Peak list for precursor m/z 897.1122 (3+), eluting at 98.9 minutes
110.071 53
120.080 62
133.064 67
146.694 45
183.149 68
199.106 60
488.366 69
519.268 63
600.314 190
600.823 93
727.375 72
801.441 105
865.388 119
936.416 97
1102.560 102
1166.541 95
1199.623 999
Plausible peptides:
  GIFTSEETATENPIPTAETVVETPR: fairly confident
Modifications: none; Elemental formula: C116H185N29O44; Theoretical neutral mass: 2688.3130 Da; Mass error: +0.7 ppm; Precursor neutral mass: 2688.315 Da; Residues the ladder does not order: G1-T8, T10-I14, T16-E18, T19-R25
Matched peaks:
110.071 53 unassigned
120.080 62 immonium F
133.064 67 unassigned
146.694 45 unassigned
183.149 68 unassigned
199.106 60 PT internal
488.366 69 unassigned
519.268 63 unassigned
600.314 190 y11++
600.823 93 unassigned
727.375 72 unassigned
801.441 105 y7+
865.388 119 b8+
936.416 97 b9+
1102.560 102 y10+
1166.541 95 unassigned
1199.623 999 y11+

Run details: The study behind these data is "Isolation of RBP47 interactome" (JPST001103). The sample analysed here came from Arabidopsis thaliana. Sample details: material: leaf; extract: anti-GFP immunoprecipitate, on-bead tryptic digest. The digestion used trypsin. The measurements were made on LTQ Orbitrap.